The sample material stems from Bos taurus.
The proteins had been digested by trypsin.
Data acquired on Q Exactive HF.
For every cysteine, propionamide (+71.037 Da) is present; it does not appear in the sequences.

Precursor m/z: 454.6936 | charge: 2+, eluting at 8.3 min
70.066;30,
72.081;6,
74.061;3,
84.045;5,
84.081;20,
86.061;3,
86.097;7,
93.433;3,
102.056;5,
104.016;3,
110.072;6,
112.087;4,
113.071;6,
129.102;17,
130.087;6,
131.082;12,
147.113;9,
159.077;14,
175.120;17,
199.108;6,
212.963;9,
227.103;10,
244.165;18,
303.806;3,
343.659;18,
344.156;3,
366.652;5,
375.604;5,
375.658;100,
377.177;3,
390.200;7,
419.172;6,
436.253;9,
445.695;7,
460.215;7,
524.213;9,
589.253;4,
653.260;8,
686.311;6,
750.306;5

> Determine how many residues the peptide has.
It has 8 residues.

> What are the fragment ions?
175.120: y1, 377.177: y3, 524.213: y4, 653.260: y5, 750.306: y6, 375.658: y6^2+, 419.172: y7^2+, 159.077: b2, 460.215: y4-64, 686.311: y6-64, 343.659: y6-64^2+, 366.652: y6-18^2+, 131.082: a2, 445.695: prec-18^2+, 199.108: internal PE-28, 227.103: internal PE, 70.066: immonium P, 84.045: immonium E-18, 102.056: immonium E, 112.087: immonium R-17

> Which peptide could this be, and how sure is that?
ASPEM[Oxidation]SDR - 0.99

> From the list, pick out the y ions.
y1, y3, y4, y5, y6 and y7.

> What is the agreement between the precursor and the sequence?
The m/z calculates to 454.6925, so the error is +2.3 ppm.

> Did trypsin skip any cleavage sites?
No missed cleavages.

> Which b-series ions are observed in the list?
b2.